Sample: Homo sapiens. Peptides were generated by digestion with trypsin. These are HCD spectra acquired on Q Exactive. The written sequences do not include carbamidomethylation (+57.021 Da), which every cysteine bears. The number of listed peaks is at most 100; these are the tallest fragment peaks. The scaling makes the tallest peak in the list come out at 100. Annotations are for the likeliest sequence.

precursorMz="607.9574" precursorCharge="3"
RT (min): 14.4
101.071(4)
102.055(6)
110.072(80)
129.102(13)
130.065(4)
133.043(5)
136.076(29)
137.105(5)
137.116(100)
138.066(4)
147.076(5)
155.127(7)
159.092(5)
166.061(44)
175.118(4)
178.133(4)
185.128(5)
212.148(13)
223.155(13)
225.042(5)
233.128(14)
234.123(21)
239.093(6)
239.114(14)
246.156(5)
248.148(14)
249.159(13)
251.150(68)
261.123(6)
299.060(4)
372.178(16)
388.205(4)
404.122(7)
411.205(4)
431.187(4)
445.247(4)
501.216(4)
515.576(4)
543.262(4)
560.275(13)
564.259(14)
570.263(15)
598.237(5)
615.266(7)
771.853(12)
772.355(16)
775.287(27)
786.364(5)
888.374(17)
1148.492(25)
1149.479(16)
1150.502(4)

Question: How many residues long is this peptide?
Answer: It has 15 residues.

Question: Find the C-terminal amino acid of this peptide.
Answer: Lysine (K).

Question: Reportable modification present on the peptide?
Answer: Modified: yes (a heavy SILAC label on K6 and a heavy SILAC label on K15).

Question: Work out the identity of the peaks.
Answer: {"y1": 155.127, "y2": 212.148, "y3": 372.178, "y4": 501.216, "y5": 615.266, "y6": 775.287, "y7": 888.374, "y9": 1148.492, "y13(2+)": 786.364, "y14(3+)": 570.263, "b2": 251.150, "y1-H2O": 137.116, "y5-NH3": 598.237, "a2": 223.155, "PY-CO internal": 233.128, "HT internal": 239.114, "PY internal": 261.123, "CNE internal": 404.122, "imm E": 102.055, "imm H": 110.072, "imm C(cam)": 133.043, "imm Y": 136.076}

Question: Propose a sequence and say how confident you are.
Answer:
  IHTGEK[Label:13C(6)15N(2)]PYICNECGK[Label:13C(6)15N(2)] (secure)